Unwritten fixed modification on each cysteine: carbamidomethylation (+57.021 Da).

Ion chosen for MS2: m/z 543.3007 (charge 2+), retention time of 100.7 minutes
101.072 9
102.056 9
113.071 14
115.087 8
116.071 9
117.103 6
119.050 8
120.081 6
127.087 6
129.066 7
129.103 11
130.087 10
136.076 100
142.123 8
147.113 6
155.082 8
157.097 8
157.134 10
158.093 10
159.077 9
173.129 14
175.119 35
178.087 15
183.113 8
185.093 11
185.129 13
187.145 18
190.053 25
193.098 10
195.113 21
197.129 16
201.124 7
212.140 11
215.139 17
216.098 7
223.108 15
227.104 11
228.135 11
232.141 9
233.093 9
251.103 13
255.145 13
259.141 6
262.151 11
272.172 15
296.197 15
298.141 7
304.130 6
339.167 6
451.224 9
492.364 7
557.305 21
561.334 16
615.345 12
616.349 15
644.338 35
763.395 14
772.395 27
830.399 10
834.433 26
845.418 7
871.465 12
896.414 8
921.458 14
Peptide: LTVQSPSTPR
Est. probability: 0.99
Molecular formula: C46H80N14O16 | Mass error: -0.8 ppm | Backbone bonds with an ion: 6 of 9 | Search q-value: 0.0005 | Protein: Bm3485 (Bm3485, A0A0H5SAF4) | Residues whose order the peaks leave open: L1-T2, P6-T8
Fragment matches: 175.119: y1+, 644.338: y6+, 772.395: y7+, 557.305: y5+, 187.145: a2+, 215.139: b2+, 197.129: b2-H2O+, 272.172: y2+, 296.197: b3-H2O+, 255.145: y2-NH3+, 871.465: y8+, 158.093: y1-NH3+, 101.072: immonium Q

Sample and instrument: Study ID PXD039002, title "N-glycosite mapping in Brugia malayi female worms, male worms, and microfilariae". Sampled organism(s): Brugia malayi. Worm lysis in SDS/DTT, FASP trypsin digestion, optional Fbs1-GYR N-glycopeptide enrichment, PNGase F deglycosylation in 18O water; nanoLC C18 (Aurora 25 cm) 180 min gradient, Q Exactive, top-10 stepped-energy HCD, technical triplicates. Experimental condition: material: whole worms; time: adult male; treatment: PNGase F deglycosylation in 18O water; extract: total tryptic peptides (no enrichment). Digestion of the proteins employed trypsin. Mass spectrometer used: Q Exactive.